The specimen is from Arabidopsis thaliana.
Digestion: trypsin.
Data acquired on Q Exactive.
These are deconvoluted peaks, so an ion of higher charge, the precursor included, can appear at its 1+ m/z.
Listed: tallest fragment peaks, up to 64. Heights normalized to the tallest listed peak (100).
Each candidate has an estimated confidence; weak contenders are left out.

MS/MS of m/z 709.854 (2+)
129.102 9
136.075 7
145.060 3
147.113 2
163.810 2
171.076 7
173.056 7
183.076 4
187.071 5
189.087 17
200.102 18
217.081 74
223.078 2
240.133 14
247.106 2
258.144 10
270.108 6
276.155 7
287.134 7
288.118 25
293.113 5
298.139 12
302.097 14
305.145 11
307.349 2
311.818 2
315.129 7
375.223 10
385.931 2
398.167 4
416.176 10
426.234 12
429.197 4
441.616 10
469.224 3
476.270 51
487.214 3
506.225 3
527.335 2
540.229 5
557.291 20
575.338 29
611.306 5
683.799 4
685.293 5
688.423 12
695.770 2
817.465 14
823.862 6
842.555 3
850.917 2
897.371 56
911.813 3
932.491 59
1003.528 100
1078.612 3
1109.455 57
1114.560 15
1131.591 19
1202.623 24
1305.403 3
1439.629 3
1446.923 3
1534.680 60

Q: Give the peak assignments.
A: y1 at 147.113, y2 at 276.155, y3 at 375.223, y4 at 476.270, y5 at 575.338, y6 at 688.423, y7 at 817.465, y8 at 932.491, y9 at 1003.528, y10 at 1131.591, y11 at 1202.623, b2 at 217.081, b3 at 288.118, b4 at 416.176, b5 at 487.214, y1-H2O at 129.102, y2-H2O at 258.144, y10-NH3 at 1114.560, y10-H2O++ at 557.291, b3-H2O at 270.108, b4-H2O at 398.167, a2 at 189.087, internal DA at 187.071, internal AQ at 200.102, internal DAQ at 315.129, internal ADEI at 429.197

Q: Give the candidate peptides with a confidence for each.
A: {"TDAQADEIVTVEK": 0.99}

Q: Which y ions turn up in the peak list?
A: y1, y2, y3, y4, y5, y6, y7, y8, y9, y10 and y11.

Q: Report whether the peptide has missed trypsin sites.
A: There are none.

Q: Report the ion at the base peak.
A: The peak at m/z 1003.528 is y9: the last 9 residues (ADEIVTVEK), charge 1+.

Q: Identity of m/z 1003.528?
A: You are looking at y9 at m/z 1003.528, which corresponds to the last 9 residues (ADEIVTVEK), charge 1+.